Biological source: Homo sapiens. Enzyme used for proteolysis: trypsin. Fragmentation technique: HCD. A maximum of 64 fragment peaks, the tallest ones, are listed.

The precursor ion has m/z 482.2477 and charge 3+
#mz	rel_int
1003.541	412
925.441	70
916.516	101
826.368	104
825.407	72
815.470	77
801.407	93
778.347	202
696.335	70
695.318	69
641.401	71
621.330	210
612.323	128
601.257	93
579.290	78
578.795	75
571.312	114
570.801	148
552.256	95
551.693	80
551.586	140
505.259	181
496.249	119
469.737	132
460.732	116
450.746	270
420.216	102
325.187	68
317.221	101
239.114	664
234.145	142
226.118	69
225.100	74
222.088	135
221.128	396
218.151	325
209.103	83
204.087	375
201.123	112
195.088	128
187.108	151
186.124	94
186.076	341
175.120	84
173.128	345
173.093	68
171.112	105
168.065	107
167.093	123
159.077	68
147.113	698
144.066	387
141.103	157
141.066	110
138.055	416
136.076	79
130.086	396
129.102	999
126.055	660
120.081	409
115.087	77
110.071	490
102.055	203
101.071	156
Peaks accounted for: {"y1 +K": 147.113, "y2 +A": 218.151, "y3 +V": 317.221, "y6 +PQV": 641.401, "y8 +SS": 815.470, "y9 +T": 916.516, "y10 +S": 1003.541, "y11^2+ +H": 570.801, "b2 +TH": 239.114, "b6": 601.257, "b8 +PQ": 826.368, "b9 +V": 925.441, "y1-H2O": 129.102, "y1-NH3": 130.086, "y2-NH3": 201.123, "ox HexNAc fragment": 138.055, "ox HexNAc fragment": 144.066, "ox HexNAc-2H2O": 168.065, "ox HexNAc-H2O": 186.076, "ox HexNAc": 204.087, "Y0^2+": 621.330, "internal VA": 171.112, "internal HS": 225.100, "internal PQ": 226.118, "internal PQV": 325.187, "immonium Q": 101.071, "immonium H": 110.071}
Candidates, best first: {"THSTSSPQVVAK with O-linked sugar of composition HexNAc1 (+203.079 Da); the site is not settled": 0.90}